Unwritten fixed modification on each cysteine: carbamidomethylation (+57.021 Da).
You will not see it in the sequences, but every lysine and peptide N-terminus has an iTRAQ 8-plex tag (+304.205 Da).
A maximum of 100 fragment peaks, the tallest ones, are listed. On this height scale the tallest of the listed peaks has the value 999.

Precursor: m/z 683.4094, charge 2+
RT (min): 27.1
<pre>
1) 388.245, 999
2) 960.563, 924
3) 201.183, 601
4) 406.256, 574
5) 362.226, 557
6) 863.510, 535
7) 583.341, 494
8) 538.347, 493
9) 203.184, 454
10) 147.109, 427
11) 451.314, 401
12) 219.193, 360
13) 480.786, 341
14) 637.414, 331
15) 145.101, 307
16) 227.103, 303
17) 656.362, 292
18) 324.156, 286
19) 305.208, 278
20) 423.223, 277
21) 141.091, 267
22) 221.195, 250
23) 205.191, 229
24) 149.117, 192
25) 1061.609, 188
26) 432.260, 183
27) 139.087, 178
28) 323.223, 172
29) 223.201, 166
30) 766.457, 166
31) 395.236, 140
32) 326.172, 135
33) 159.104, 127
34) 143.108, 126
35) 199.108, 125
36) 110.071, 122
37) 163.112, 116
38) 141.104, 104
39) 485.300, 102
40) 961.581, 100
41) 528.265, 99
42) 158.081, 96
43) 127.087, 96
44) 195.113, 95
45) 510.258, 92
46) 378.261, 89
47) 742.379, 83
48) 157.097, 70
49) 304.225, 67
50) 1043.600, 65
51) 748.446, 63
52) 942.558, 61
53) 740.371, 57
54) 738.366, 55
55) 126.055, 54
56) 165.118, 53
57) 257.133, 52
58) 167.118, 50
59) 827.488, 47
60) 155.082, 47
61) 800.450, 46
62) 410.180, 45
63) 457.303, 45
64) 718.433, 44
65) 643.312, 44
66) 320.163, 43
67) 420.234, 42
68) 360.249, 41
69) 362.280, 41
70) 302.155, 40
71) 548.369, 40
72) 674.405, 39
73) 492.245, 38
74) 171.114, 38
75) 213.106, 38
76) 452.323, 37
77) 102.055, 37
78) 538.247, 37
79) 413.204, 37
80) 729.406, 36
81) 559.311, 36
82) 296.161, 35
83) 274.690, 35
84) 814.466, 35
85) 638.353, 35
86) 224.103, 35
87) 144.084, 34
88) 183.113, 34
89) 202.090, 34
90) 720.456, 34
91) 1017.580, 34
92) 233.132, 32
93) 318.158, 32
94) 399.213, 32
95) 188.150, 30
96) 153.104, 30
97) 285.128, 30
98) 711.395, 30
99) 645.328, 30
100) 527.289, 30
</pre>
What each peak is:
102.055 → imm(E)
324.156 → internal-PPE
326.172 → internal-PEV
378.261 → a1+
406.256 → b1+
413.204 → internal-PEVS
423.223 → internal-PPEV
432.260 → y5++
451.314 → y1+
480.786 → y6++
485.300 → b2-H2O+
538.347 → y2+
637.414 → y3+
674.405 → p-H2O++
711.395 → b4-H2O+
729.406 → b4+
748.446 → y4-H2O+
766.457 → y4+
863.510 → y5+
942.558 → y6-H2O+
960.563 → y6+
Rank 1: TPPEVSK
Reliability: confident, 99%
Other candidates: none
Modified residues: only the fixed ones
Precursor error: -6.0 ppm
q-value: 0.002
Protein match: Splicing factor 3B subunit 3 (SF3B3, A0A452FB80)
Protein positions: 1200-1206
Taxon: Capra hircus
Measured neutral mass: 1364.804 Da
Order not fixed by the main ion series: none

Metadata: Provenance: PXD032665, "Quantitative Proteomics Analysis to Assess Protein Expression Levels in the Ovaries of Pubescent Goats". The sample comes from Capra hircus. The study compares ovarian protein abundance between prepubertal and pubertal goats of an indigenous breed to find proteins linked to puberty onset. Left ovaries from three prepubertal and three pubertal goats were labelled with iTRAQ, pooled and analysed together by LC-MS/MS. Sample conditions: strain: Anhui white goat; material: ovary; itraq mix: prepubertal and pubertal ovaries. The digestion used trypsin. Spectra from Q Exactive HF.